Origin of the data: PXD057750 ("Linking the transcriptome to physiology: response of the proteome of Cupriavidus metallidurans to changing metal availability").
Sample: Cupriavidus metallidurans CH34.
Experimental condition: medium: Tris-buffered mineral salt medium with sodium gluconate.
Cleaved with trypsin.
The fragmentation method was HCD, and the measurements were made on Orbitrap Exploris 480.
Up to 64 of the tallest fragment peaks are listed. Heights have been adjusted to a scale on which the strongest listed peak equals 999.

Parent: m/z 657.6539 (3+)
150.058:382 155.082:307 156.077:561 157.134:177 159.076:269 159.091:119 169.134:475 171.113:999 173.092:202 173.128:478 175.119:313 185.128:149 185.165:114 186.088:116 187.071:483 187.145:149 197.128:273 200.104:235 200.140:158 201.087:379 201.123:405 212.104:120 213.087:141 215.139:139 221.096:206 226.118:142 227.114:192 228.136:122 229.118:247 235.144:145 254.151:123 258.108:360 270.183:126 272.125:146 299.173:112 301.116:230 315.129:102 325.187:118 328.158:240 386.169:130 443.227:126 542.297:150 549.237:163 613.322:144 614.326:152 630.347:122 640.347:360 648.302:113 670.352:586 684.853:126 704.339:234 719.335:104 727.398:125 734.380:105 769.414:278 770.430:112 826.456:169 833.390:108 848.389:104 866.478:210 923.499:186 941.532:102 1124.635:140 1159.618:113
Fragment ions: 156.077 = y1 +H, 227.114 = y2 +A, 328.158 = y3 +T, 542.297 = y5 +TI, 613.322 = y6 +A, 670.352 = y7 +G, 769.414 = y8 +V, 866.478 = y9 +P, 923.499 = y10 +G, 187.071 = b2 +DA, 258.108 = b3 +A, 386.169 = b4 +Q, 549.237 = b5 +Y, 648.302 = b6 +V, 719.335 = b7 +A, 848.389 = b8 +E, 159.076 = a2, 228.136 = int VGA, 254.151 = int GPV, 272.125 = int AEA, 325.187 = int PVGA
Best match: DAAQYVAEAEGPVGATITAH
P(correct): 99%
Close rivals: -
PTMs: none; Elemental formula: C85H131N23O31; Calculated monoisotopic mass: 1969.9381 Da; Mass error: +0.9 ppm; Matched intensity: 34%; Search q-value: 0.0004; Taxon: Cupriavidus metallidurans; Cleavage: one end was not made by the enzyme; Residues the ladder does not order: D1-A2, A9-E10, T16-I17